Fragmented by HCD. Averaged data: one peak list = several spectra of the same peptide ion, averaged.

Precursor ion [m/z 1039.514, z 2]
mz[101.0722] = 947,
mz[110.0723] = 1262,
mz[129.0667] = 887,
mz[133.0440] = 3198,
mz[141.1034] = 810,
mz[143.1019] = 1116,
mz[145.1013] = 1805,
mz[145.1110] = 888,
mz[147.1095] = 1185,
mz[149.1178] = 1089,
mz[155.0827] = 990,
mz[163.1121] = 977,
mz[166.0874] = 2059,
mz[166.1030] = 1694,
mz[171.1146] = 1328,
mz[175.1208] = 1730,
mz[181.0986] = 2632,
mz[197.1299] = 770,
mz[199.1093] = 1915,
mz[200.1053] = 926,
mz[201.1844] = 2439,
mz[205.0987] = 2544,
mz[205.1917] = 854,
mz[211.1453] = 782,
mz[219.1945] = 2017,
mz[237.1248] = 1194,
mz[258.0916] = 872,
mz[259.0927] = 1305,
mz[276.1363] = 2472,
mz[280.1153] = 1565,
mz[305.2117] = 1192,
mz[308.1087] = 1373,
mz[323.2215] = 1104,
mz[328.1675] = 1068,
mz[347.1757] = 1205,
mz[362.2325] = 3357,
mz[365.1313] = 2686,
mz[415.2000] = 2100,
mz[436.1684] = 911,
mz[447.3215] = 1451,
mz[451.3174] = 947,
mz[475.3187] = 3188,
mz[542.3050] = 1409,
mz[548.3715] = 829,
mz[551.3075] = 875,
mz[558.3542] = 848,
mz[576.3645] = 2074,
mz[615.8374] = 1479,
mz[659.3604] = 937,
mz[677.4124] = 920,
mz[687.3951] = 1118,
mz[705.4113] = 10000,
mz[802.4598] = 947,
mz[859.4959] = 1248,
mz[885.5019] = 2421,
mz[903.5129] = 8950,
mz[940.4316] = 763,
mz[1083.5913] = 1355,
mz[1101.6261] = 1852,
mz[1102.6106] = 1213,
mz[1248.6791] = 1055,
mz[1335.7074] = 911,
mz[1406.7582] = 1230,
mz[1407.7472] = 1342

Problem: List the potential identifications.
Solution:
1. (itraq8)-GITEPTPTFSAC(cam)FGAAF, confident, 99%

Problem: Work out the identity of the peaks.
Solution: 166.0874 [y1]; 237.1248 [y2]; 362.2325 [b1]; 475.3187 [b2]; 576.3645 [b3]; 705.4113 [b4]; 802.4598 [b5]; 903.5129 [b6]; 1101.6261 [b8]; 1248.6791 [b9]; 1335.7074 [b10]; 1406.7582 [b11]; 347.1757 [y4-H2O]; 558.3542 [b3-H2O]; 687.3951 [b4-H2O]; 885.5019 [b6-H2O]; 1083.5913 [b8-H2O]; 447.3215 [a2]; 548.3715 [a3]; 677.4124 [a4]; 101.0722 [int. GA-CO]; 129.0667 [int. GA]; 171.1146 [int. PT-CO]; 181.0986 [int. PT-H2O]; 199.1093 [int. PT]; 200.1053 [int. GAA]; 205.0987 [int. FG]; 276.1363 [int. FGA]; 280.1153 [int. C(cam)F-CO]; 308.1087 [int. C(cam)F]; 365.1313 [int. C(cam)FG]; 436.1684 [int. AC(cam)FG]; 133.0440 [imm(C(cam))]; 305.2117 [intact tag]; 1407.7472 [b11+i]

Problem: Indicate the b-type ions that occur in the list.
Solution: b1, b2, b3, b4, b5, b6, b8, b9, b10 and b11.